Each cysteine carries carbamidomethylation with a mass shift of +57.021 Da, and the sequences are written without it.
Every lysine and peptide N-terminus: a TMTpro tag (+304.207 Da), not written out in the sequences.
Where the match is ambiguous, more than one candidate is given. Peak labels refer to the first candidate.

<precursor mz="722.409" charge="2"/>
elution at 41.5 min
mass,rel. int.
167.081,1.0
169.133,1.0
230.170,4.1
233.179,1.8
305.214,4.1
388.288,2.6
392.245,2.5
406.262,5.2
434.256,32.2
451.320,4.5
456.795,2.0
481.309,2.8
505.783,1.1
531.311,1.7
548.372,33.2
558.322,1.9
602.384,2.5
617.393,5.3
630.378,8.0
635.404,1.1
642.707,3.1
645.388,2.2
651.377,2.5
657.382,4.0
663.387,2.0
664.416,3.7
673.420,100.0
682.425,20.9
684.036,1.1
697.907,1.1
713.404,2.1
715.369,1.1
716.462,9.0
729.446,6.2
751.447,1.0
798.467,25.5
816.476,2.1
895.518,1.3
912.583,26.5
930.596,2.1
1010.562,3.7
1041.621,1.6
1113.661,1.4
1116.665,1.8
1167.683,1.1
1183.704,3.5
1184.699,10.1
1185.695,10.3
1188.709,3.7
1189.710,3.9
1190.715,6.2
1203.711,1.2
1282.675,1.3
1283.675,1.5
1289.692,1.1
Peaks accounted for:
451.320	y1 +K
548.372	y2 +P
715.369	y3 +S[Phospho]
1010.562	y6 +PVV
505.783	y6²⁺
434.256	b1 +E
531.311	b2 +P
630.378	b3 +V
729.446	b4 +V
617.393	y3-H3PO4
716.462	y4-H3PO4
912.583	y6-H3PO4
456.795	y6-H3PO4²⁺
798.467	b5-H3PO4
895.518	b6-H3PO4
406.262	a1
602.384	a3
673.420	prec-H3PO4²⁺
713.404	prec-H2O²⁺
305.214	intact tag
Rank 1: EPVVS[Phospho]PK, 99%
Mods: phosphorylation on S5; Formula: C50[13C]14H109N10[15N]4O20P; Intensity explained: 71%; Bonds covered: 6 of 6; Source protein: Protein PRR14L (PRR14L, Q5THK1); Location: 433-439; Protein's organism: Homo sapiens; Measured neutral mass: 1442.803 Da

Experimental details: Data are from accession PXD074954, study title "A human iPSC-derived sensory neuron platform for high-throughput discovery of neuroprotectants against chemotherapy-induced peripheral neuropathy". Species of origin: Homo sapiens. Recorded for this sample: run type: fraction series; extract: Fe-NTA phosphopeptide enrichment; fraction: 16. The peptides result from digestion with trypsin. The fragmentation method was HCD, and the measurements were made on Orbitrap Ascend.